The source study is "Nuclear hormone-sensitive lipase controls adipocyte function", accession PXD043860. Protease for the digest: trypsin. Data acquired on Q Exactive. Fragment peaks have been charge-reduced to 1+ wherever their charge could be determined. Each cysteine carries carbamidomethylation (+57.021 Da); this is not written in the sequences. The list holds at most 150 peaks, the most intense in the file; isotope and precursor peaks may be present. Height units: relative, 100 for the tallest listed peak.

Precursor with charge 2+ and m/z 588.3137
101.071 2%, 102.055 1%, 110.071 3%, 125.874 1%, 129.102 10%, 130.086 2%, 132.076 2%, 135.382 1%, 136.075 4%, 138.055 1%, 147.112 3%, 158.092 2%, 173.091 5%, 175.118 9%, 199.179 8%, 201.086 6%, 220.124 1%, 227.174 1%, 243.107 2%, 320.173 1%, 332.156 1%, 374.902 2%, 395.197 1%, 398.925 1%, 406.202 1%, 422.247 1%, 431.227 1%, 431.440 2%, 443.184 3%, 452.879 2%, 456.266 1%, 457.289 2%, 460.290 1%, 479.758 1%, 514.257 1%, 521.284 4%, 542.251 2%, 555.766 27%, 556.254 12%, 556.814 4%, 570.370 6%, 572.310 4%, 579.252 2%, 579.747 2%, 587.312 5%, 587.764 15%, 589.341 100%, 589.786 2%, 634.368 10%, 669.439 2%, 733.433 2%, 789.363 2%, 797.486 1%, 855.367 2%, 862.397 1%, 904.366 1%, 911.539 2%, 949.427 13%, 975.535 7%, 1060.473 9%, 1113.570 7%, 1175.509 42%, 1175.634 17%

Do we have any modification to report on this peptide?
Yes; oxidation on M8.

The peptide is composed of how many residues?
A total of 10 residues.

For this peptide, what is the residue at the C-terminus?
It is lysine (K).

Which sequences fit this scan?
AENQVLAM[Oxidation]RK
Certainty: 0.99

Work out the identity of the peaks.
634.368 y5, 129.102 y1-H2O, 975.535 y8, 570.370 y5-CH4SO, 201.086 b2, 173.091 a2, 521.284 y4, 443.184 b4, 147.112 y1, 911.539 y8-CH4SO, 457.289 y4-CH4SO, 130.086 y1-NH3, 542.251 b5, 733.433 y6, 669.439 y6-CH4SO, 101.071 imm Q, 102.055 imm E, 479.758 y8-NH3++, 514.257 a5

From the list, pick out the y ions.
y1, y4, y5, y6 and y8.

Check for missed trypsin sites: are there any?
1: after R9.

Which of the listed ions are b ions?
b2, b4 and b5.

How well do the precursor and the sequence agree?
We calculate m/z 588.3137, so the error is 0.0 ppm.